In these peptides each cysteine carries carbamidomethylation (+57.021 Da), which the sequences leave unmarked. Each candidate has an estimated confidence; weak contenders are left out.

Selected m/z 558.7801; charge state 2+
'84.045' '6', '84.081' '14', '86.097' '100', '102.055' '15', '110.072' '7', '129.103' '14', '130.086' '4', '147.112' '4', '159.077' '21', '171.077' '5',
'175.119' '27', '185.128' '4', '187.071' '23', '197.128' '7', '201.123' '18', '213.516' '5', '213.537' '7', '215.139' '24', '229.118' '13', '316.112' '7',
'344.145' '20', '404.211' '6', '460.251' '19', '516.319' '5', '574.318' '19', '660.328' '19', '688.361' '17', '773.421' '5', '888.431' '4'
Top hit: LDDLAEGLDR (secure, 99%)
Modified residues: none | Monoisotopic mass: 1115.5459 Da | Matched intensity: 66% | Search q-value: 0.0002 | Neutral mass: 1115.546 Da
Interpreted peaks:
mz,ion
175.119,y1
460.251,y4
660.328,y6
773.421,y7
229.118,b2
344.145,b3
201.123,a2
159.077,int(EG-CO)
185.128,int(LA)
187.071,int(EG)
84.045,immonium E-H2O
86.097,immonium L/I
102.055,immonium E

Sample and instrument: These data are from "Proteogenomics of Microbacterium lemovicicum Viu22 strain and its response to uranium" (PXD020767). Sample: Microbacterium sp. LEw-1055. Sample details: strain: Viu22. Digestion enzyme: trypsin. Recorded on Q Exactive HF.